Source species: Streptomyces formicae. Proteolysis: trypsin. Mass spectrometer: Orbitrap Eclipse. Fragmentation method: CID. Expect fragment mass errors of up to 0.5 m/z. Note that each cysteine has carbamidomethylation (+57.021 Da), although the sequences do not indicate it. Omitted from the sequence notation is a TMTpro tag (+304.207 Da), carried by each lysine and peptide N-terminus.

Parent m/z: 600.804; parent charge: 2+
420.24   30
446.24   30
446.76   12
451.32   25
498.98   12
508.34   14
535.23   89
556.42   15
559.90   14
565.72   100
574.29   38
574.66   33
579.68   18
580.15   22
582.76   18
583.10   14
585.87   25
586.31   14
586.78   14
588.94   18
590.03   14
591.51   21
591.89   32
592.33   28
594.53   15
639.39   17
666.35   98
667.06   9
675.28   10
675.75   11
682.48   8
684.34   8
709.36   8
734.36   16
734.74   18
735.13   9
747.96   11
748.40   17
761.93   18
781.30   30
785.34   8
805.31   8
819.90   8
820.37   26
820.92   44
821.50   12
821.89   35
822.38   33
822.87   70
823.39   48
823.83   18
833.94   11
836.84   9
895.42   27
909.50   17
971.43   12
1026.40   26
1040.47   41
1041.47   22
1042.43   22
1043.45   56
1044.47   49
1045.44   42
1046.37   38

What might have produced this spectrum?
DDVNFMR 0.98

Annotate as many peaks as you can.
666.35 (y5), 781.30 (y6), 420.24 (b1), 535.23 (b2), 748.40 (b4), 895.42 (b5), 1026.40 (b6), 591.89 (precursor-H2O 2+)